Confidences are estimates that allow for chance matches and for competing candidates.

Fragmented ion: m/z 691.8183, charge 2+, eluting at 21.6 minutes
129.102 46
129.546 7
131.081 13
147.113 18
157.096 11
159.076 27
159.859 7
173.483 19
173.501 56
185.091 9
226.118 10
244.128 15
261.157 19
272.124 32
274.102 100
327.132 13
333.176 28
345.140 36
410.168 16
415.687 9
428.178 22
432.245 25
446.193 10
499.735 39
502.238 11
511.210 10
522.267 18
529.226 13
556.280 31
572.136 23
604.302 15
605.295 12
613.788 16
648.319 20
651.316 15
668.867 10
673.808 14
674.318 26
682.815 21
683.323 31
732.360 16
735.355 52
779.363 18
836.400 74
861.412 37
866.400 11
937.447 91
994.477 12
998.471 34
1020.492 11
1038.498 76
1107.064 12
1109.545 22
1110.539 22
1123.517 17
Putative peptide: TGDATTTSSEVGEK
Probability correct: 0.99
Chemical formula: C54H91N15O27
Backbone bonds with an ion: 10 of 13
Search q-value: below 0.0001
Peak identities:
129.102,y1-H2O
131.081,a2
147.113,y1
159.076,b2
274.102,b3
327.132,b4-H2O
333.176,y3
345.140,b4
428.178,b5-H2O
432.245,y4
446.193,b5
529.226,b6-H2O
648.319,y6
682.815,prec-H2O++
683.323,prec-H2O++ 13C
735.355,y7
836.400,y8
937.447,y9
1020.492,y10-H2O
1038.498,y10
1109.545,y11
1110.539,y11 13C
Probable co-eluting peptide: GVDLHEQSQQNK (2+), giving b2 157.096, y2 261.157, b3 272.124, b5 522.267, y5 604.302, y6 732.360, b7 779.363, b8 866.400

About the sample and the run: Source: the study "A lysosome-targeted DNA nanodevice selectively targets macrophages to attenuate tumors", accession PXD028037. Sample source (organism): Mus musculus. The proteins had been digested by trypsin. MS/MS on Orbitrap Fusion Lumos, fragmentation by HCD.